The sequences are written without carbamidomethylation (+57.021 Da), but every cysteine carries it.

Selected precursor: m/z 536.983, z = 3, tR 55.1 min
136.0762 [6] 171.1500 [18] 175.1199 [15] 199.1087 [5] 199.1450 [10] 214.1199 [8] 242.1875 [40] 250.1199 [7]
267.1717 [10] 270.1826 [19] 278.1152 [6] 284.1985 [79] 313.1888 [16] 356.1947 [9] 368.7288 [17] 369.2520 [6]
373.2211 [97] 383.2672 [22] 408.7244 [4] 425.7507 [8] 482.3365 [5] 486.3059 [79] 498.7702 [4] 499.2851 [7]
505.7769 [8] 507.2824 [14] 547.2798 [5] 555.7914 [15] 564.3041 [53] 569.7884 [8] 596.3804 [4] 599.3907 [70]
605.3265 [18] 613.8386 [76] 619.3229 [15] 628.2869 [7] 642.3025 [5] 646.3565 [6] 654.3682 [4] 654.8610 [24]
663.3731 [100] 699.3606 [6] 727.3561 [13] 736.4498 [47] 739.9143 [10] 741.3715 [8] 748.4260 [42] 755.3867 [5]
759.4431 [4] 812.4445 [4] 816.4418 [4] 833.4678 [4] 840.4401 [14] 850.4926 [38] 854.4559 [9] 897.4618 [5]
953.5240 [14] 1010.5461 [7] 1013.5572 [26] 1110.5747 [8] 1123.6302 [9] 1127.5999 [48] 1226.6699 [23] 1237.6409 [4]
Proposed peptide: IK[Acetyl]VVNYNHLLPTR
Estimated confidence: 99%
Formula: C74H121N21O19
Calculated mass: 1607.9148 Da
Intensity explained: 89%
Bond coverage: 11 of 12
Neutral mass: 1607.927 Da
Termini: one end was not made by the enzyme
Peak identities: immonium Y (136.0762) | internal VV-CO (171.1500) | y1 (175.1199) | internal PT (199.1087) | internal VV (199.1450) | internal VN (214.1199) | internal K[Acetyl]V-CO (242.1875) | internal NY-CO (250.1199) | b2-NH3 (267.1717) | internal K[Acetyl]V (270.1826) | internal NY (278.1152) | b2 (284.1985) | internal VVN (313.1888) | y3-NH3 (356.1947) | y6++ (368.7288) | internal K[Acetyl]VV (369.2520) | y3 (373.2211) | b3 (383.2672) | y7++ (425.7507) | b4 (482.3365) | y4 (486.3059) | y8-NH3++ (498.7702) | y12+++ (499.2851) | b8++ (505.7769) | y8++ (507.2824) | y9-NH3++ (555.7914) | y9++ (564.3041) | b5 (596.3804) | y5 (599.3907) | y10-NH3++ (605.3265) | y10++ (613.8386) | y11-H2O++ (654.3682) | y11-NH3++ (654.8610) | y11++ (663.3731) | y6 (736.4498) | y12-NH3++ (739.9143) | y12++ (748.4260) | b6 (759.4431) | y7-NH3 (833.4678) | y7 (850.4926) | b8 (1010.5461) | y8 (1013.5572) | y9-NH3 (1110.5747) | b9 (1123.6302) | y9 (1127.5999) | y10 (1226.6699)

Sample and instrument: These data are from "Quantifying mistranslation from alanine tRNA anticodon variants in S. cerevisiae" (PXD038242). Sample species: Saccharomyces cerevisiae. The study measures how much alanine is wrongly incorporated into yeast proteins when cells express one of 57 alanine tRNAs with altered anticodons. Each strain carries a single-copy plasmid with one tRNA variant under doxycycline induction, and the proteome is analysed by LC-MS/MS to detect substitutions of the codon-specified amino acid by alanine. Proteins were digested with trypsin. Acquisition: HCD on Orbitrap Eclipse.